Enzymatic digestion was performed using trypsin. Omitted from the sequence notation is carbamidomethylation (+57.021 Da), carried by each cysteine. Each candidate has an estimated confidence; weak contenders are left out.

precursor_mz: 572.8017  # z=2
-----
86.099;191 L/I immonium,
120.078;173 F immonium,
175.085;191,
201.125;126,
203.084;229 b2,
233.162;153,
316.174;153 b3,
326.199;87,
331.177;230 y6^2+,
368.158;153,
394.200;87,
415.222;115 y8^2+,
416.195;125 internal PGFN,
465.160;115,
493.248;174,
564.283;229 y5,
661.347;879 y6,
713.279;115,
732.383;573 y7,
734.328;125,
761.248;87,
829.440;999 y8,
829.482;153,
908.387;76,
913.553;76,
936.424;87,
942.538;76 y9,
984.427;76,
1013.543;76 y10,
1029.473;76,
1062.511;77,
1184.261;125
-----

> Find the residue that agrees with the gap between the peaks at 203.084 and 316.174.
The spacing comes out at 113.090. That corresponds to leucine or isoleucine (L/I), residue mass 113.084.

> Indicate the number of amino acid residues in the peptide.
The peptide has 11 residues.

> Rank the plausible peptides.
1) MALPAPGFNAR [99%]